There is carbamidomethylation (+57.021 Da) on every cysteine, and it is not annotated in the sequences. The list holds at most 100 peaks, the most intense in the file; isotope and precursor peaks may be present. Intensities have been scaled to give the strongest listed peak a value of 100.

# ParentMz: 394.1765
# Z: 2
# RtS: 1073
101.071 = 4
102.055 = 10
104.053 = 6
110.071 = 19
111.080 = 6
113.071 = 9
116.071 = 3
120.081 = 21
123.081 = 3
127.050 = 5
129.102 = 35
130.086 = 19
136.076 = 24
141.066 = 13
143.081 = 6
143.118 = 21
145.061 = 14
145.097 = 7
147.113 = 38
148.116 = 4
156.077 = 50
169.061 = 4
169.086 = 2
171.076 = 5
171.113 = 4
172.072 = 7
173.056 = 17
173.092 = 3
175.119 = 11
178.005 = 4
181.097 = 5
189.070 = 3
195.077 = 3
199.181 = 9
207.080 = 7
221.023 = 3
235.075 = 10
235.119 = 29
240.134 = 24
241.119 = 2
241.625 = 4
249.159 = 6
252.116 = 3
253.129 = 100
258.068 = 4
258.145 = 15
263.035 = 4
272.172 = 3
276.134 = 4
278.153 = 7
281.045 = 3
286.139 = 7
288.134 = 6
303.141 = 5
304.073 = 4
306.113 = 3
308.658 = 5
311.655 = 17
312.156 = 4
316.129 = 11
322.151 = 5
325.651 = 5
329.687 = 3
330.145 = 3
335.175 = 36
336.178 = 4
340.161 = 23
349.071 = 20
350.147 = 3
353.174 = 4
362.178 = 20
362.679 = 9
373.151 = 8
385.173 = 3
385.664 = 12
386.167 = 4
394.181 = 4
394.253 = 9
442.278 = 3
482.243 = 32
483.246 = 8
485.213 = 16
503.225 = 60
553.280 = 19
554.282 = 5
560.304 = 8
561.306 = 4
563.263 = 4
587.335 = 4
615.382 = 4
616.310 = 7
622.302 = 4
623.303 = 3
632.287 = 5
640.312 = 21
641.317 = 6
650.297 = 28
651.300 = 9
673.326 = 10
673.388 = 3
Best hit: M(ox)SAFGMK (99%)
Modified residues: oxidation on M1; Theoretical neutral mass: 786.3404 Da; Precursor mass error: -2.5 ppm; Backbone bonds with an ion: 6 of 6; Measured neutral mass: 786.338 Da; Order not shown by the fragments: none
Peak assignments: 104.053 is imm(M); 120.081 is imm(F); 129.102 is y1-H2O; 130.086 is y1-NH3; 147.113 is y1; 148.116 is y1 iso1; 171.076 is b2-CH4SO; 207.080 is a2; 235.075 is b2; 241.625 is y4++; 276.134 is int. AFG; 278.153 is y2; 306.113 is b3; 311.655 is y6-H2O++; 312.156 is y6-H2O++ iso1; 335.175 is y3; 336.178 is y3 iso1; 362.178 is parent-CH4SO++; 362.679 is parent-CH4SO++ iso1; 385.173 is parent-H2O++; 385.664 is parent-NH3++; 386.167 is parent-NH3++ iso1; 482.243 is y4; 483.246 is y4 iso1; 553.280 is y5; 554.282 is y5 iso1; 622.302 is y6-H2O; 623.303 is y6-H2O iso1; 640.312 is y6; 641.317 is y6 iso1

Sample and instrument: The protease used was trypsin. Mass spectrometer: Orbitrap Exploris 480. Fragmentation method: HCD.